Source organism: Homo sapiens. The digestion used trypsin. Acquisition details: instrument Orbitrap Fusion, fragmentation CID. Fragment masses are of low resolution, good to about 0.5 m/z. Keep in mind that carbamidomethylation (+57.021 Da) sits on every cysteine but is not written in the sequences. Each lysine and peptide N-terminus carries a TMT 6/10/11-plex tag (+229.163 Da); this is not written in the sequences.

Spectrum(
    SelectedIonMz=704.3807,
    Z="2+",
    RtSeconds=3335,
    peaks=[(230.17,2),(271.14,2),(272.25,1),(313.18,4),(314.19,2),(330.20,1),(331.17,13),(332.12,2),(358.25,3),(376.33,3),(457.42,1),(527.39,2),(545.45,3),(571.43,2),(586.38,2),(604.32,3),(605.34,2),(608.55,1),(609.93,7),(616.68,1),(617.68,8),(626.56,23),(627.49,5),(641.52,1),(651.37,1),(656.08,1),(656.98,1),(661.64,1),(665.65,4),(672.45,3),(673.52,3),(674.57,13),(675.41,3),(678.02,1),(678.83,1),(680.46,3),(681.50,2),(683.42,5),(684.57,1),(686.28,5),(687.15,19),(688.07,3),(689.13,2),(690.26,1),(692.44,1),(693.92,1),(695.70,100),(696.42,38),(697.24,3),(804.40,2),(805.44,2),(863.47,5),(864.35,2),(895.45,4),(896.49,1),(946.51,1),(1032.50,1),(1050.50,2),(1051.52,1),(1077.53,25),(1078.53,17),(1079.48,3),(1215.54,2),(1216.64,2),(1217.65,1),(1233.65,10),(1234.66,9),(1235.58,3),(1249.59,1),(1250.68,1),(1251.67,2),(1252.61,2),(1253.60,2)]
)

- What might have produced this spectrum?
  1. QVNYEVDRR (99%)

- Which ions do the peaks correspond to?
  y2-H2O	313.18
y2	331.17
b1	358.25
y4	545.45
b8 2+	617.68
y5	674.57
y5 M+1	675.41
precursor-H2O 2+	695.70
b5	863.47
b5 M+1	864.35
b7	1077.53
b7 M+1	1078.53
b8-H2O	1215.54
b8-NH3	1216.64
b8-NH3 M+1	1217.65
b8	1233.65
b8 M+1	1234.66

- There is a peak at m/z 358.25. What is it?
  The m/z 358.25 peak is b1, meaning the first residue (Q), charge 1+.

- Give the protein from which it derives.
  Acetyl-CoA carboxylase 1 (ACACA, Q13085), residues 1339 to 1347.